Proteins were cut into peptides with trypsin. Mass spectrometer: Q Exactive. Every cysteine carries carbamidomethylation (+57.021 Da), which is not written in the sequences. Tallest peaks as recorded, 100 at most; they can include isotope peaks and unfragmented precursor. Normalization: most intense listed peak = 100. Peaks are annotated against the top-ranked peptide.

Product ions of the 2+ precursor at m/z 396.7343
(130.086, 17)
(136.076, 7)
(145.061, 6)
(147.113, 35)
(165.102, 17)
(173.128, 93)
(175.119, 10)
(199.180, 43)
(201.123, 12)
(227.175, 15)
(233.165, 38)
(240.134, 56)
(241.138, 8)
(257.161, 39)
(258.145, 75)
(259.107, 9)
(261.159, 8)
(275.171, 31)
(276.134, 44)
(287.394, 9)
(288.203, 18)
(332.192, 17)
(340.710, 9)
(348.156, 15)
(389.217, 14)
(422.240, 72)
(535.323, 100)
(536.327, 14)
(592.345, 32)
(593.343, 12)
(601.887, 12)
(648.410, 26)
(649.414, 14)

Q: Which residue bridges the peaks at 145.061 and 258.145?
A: Gap: 113.084 | Match: leucine or isoleucine (L/I) | Residue mass: 113.084

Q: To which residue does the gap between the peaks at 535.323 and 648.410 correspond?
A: A gap of 113.087 fits leucine or isoleucine (L/I), residue mass 113.084.

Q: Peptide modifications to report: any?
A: No modification to report.

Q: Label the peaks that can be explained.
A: 147.113 [y1 +K]; 275.171 [y2 +Q]; 422.240 [y3 +F]; 535.323 [y4 +L]; 648.410 [y5 +L]; 145.061 [b2 +GS]; 258.145 [b3 +L]; 130.086 [y1-NH3]; 257.161 [y2-H2O]; 240.134 [b3-H2O]; 173.128 [int SL-CO]; 199.180 [int LL-CO]; 201.123 [int SL]; 227.175 [int LL]; 233.165 [int LF-CO]; 261.159 [int LF]; 276.134 [int FQ]; 389.217 [int LFQ]; 241.138 [b3-H2O isotope]; 536.327 [y4 isotope]; 649.414 [y5 isotope]

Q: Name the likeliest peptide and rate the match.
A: GSLLFQK
Match confidence: strong, 95%
Next best: none in contention

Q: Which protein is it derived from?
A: Myozenin-3 (Myoz3, Q8R4E4), residues 48 to 54.

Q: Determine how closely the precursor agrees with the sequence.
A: Theoretical m/z 396.7343; mass error -0.1 ppm.